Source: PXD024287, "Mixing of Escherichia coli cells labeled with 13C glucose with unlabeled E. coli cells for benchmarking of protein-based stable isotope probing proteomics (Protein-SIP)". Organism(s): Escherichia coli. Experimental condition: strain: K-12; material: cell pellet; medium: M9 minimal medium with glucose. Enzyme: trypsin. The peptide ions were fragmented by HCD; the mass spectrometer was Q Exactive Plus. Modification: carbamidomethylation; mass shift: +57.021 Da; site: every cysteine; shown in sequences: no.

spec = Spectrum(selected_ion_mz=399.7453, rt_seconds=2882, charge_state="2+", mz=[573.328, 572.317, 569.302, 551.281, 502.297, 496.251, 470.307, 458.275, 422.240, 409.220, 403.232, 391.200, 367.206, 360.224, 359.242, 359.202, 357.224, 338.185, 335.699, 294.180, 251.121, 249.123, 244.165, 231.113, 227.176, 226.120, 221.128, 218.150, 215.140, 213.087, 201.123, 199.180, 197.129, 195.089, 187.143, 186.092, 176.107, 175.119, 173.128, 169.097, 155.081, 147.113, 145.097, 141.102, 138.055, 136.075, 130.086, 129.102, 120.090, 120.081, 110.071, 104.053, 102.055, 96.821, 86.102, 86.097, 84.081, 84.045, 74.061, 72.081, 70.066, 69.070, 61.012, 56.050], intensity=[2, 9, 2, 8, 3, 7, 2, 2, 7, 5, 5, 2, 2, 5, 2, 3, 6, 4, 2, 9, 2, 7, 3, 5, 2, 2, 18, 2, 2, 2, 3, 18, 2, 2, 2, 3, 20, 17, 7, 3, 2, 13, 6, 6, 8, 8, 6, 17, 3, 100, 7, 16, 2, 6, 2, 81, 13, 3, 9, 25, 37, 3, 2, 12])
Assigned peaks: {"70.066": "immonium P", "72.081": "immonium V", "86.097": "immonium L/I", "175.119": "y1", "199.180": "a2", "221.128": "y4-17^2", "227.176": "b2", "359.202": "y3", "458.275": "y4", "572.317": "y5"}
Top hit: ILNVSPR
Reliability: 0.90
Alternative assignments: n/a
Mods: none
Precursor error: +0.1 ppm
Intensity explained: 36%
Backbone bonds with an ion: 4 of 6
Protein: Probable phosphatase YcdX (ycdX, Q8X9J6)
Protein positions: 219-225
Neutral mass: 797.476 Da